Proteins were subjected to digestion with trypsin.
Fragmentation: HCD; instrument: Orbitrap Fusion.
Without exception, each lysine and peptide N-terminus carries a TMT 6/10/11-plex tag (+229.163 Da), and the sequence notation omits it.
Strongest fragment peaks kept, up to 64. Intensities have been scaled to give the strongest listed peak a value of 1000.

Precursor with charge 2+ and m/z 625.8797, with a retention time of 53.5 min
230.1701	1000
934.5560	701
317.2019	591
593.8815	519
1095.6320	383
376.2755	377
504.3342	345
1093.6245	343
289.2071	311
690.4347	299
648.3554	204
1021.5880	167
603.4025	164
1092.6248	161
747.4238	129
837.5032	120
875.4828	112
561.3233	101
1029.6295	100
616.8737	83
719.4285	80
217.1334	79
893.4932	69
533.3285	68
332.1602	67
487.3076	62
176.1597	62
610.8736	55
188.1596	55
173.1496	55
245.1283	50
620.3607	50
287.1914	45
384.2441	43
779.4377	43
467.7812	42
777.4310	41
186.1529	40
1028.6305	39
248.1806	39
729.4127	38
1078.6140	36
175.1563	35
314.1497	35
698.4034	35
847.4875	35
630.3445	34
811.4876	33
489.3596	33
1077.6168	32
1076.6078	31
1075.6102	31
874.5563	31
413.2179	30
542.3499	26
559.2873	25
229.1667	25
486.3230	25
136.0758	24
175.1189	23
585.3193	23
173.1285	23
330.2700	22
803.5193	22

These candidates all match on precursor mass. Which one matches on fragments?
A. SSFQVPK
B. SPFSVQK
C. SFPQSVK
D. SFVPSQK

B fits best. The b and y ions that match come to 5 for A, 12 for B, 7 for C and 7 for D.

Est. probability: 99%
Peaks accounted for: 230.1701 intact tag, 934.5560 y(6), 317.2019 b(1), 376.2755 y(1), 504.3342 y(2), 289.2071 a(1), 690.4347 y(4), 648.3554 b(4), 603.4025 y(3), 747.4238 b(5), 837.5032 y(5), 875.4828 b(6), 561.3233 b(3), 616.8737 precursor-H2O++, 719.4285 a(5), 217.1334 int PF-CO, 533.3285 a(3), 332.1602 int PFS, 487.3076 y(2)-NH3, 245.1283 int PF, 620.3607 a(4), 467.7812 y(6)++, 729.4127 b(5)-H2O, 314.1497 int PFS-H2O, 847.4875 a(6), 630.3445 b(4)-H2O, 559.2873 int PFSVQ, 486.3230 y(2)-H2O